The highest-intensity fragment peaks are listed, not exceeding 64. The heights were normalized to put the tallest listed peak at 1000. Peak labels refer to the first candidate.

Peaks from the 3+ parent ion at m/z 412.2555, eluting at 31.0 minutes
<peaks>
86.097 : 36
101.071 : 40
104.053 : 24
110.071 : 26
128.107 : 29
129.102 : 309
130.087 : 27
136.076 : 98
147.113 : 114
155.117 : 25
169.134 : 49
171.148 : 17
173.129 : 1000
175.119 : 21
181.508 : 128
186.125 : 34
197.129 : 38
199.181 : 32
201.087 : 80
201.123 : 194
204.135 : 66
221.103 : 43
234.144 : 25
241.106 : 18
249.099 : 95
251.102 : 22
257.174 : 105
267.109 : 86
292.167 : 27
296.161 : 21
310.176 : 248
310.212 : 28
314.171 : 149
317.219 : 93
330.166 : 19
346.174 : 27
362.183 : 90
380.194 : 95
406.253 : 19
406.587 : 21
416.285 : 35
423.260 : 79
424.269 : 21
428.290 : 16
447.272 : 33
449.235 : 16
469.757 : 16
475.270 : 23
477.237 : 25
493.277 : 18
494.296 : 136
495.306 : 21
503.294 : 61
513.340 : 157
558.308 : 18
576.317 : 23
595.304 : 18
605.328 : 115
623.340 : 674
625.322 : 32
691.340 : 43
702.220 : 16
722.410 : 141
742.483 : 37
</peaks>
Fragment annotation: Imm-L/I (86.097), Imm-H (110.071), y1-H2O (129.102), y1-NH3 (130.087), y1 (147.113), y2-H2O (186.125), y2 (204.135), b2-H2O (249.099), y5 2+ (257.174), b2 (267.109), internal PVL (310.212), y3 (317.219), b3-H2O (362.183), b3 (380.194), precursor-H2O 3+ (406.253), precursor-H2O 3+ 13C (406.587), y4 (416.285), y8 2+ (428.290), b4-H2O (475.270), b4 (493.277), y5 (513.340), b5-H2O (576.317), y7 (742.483)
Candidates:
  EHLITKPVLGK 99%
Calculated mass: 1233.7445 Da; Mass error: +0.1 ppm; Matched intensity: 29%; Backbone bonds with an ion: 8 of 10; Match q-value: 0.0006; Protein's organism: Homo sapiens

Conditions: Derived from Homo sapiens. Sample conditions: strain: HEK293T; material: cells; genotype: overexpression of FLAG-tagged LARS; extract: anti-FLAG affinity purification, in-gel digest of LARS band. The digest was prepared with trypsin. Spectra were acquired on Orbitrap Eclipse.